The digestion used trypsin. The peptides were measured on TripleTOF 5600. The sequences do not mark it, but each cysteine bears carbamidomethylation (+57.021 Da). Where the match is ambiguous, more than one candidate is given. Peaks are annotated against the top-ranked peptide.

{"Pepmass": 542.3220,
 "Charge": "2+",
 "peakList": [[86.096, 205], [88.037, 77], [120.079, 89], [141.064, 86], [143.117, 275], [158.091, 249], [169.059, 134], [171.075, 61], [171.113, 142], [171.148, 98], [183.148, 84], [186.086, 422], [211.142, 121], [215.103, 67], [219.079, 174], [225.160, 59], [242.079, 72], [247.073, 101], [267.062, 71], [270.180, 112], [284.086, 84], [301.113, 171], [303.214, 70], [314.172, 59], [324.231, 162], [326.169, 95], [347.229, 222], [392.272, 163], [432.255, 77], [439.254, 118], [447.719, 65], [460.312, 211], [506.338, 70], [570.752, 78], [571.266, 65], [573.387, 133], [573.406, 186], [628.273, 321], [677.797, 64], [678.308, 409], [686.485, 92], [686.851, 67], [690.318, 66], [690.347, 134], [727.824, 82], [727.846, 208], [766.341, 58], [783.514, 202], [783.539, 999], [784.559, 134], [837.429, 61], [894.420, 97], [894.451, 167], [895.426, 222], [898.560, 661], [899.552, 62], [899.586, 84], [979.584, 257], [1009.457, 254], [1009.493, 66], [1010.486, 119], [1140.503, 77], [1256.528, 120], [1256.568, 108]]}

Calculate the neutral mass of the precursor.
Evaluating 2 × (m/z − 1.00728) gives 1082.629 Da.

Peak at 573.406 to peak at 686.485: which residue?
Gap 113.079: leucine or isoleucine (L/I), residue mass 113.084.

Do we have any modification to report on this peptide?
Negative.

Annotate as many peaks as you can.
347.229 -> y_3; 460.312 -> y_4; 573.406 -> y_5; 686.485 -> y_6; 783.539 -> y_7; 392.272 -> y_7(2+); 898.560 -> y_8; 186.086 -> b_2; 301.113 -> b_3; 169.059 -> b_2-17; 284.086 -> b_3-17; 158.091 -> a_2; 326.169 -> internal DPI; 439.254 -> internal DPIL; 86.096 -> imm L/I

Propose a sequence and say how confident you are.
NADPILISLK
Conf.: 0.99

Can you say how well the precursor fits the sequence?
The theoretical m/z is 542.3241, which gives an error of -3.8 ppm.